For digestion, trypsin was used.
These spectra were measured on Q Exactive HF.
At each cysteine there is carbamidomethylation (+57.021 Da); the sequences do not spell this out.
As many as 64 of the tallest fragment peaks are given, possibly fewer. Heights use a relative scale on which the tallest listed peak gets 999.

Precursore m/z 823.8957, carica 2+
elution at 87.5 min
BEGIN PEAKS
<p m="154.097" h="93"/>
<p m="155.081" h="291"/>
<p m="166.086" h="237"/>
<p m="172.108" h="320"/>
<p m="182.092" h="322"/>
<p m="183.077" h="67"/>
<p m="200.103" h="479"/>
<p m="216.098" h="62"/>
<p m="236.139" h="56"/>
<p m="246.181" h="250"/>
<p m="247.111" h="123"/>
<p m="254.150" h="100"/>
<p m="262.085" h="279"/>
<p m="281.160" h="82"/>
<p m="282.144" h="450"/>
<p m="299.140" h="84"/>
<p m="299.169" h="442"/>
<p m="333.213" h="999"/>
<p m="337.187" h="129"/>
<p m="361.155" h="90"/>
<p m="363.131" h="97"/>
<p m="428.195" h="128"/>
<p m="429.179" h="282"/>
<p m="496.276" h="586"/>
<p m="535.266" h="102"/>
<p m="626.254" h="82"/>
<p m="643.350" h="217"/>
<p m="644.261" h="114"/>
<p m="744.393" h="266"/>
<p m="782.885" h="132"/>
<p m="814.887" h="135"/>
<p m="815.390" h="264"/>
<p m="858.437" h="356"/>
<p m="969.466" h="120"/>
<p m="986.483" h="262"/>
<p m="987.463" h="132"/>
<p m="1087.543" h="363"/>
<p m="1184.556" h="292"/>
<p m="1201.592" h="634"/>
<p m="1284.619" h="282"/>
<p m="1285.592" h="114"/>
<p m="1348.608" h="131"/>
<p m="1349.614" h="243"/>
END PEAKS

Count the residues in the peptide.
The peptide has 14 residues.

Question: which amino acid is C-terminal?
Lysine, K.

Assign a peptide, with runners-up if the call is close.
QAVM(ox)NTQNTFYSVK
Estimated probability: 99%
Close rivals: none in contention

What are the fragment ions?
y3 333.21
y10 1201.59
y4 496.28
b2 200.10
b3-NH3 282.14
b3 299.17
y9 1087.54
y7 858.44
b2-H2O 182.09
a2 172.11
y10-NH3 1184.56
b4-NH3 429.18
y11-CH4SO 1284.62
int. M(ox)N 262.09
y6 744.39
precursor-NH3^2 815.39
y8 986.48
y2 246.18
y5 643.35
precursor-H2O^2 814.89
y11 1348.61
b4-H2O 428.20
int. VM(ox) 247.11
y8-NH3 969.47
b6-NH3 644.26
y9-H2O^2 535.27
int. M(ox)NT 363.13
int. VM(ox)N 361.16
b3-H2O 281.16
b2-NH3 183.08
int. NT 216.10

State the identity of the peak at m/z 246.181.
At m/z 246.181 the ion is y2, which denotes the last 2 residues (VK), charge 1+.

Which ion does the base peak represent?
The identity of the m/z 333.213 peak is y3: the last 3 residues (SVK), charge 1+.

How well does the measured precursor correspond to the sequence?
m/z calculated: 823.8958. Resulting error: -0.1 ppm.

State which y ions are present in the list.
y2, y3, y4, y5, y6, y7, y8, y9, y10 and y11.